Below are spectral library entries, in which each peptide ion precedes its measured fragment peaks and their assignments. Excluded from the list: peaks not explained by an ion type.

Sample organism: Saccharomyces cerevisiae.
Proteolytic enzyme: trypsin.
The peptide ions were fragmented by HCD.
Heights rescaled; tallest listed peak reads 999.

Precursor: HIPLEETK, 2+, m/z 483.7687
m/z: 110.072 Int.: 450 [immonium H]
m/z: 129.103 Int.: 262 [y1-H2O]
m/z: 130.087 Int.: 69 [y1-NH3]
m/z: 147.114 Int.: 158 [y1]
m/z: 183.150 Int.: 52 [int. IP-CO]
m/z: 211.145 Int.: 100 [int. IP]
m/z: 223.156 Int.: 999 [a2]
m/z: 230.151 Int.: 29 [y2-H2O]
m/z: 248.163 Int.: 138 [y2]
m/z: 251.152 Int.: 447 [b2]
m/z: 340.189 Int.: 80 [int. PLE]
m/z: 359.196 Int.: 27 [y3-H2O]
m/z: 377.208 Int.: 31 [y3]
m/z: 469.231 Int.: 160 [int. PLEE]
m/z: 506.247 Int.: 110 [y4]
m/z: 570.279 Int.: 50 [int. PLEET]
m/z: 619.335 Int.: 37 [y5]
m/z: 698.374 Int.: 50 [y6-H2O]
m/z: 716.386 Int.: 714 [y6]
m/z: 829.479 Int.: 65 [y7]
Confidence: 0.99

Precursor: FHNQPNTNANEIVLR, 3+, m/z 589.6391
m/z: 101.071 Int.: 311 [immonium Q]
m/z: 102.055 Int.: 169 [immonium E]
m/z: 110.072 Int.: 968 [immonium H]
m/z: 120.081 Int.: 999 [immonium F]
m/z: 175.120 Int.: 507 [y1]
m/z: 285.136 Int.: 481 [b2]
m/z: 288.206 Int.: 173 [y2]
m/z: 387.274 Int.: 428 [y3]
m/z: 500.358 Int.: 569 [y4]
m/z: 527.234 Int.: 328 [b4]
m/z: 572.315 Int.: 239 [y10++]
m/z: 629.401 Int.: 372 [y5]
m/z: 743.441 Int.: 565 [y6]
m/z: 814.482 Int.: 391 [y7]
Confidence: 0.99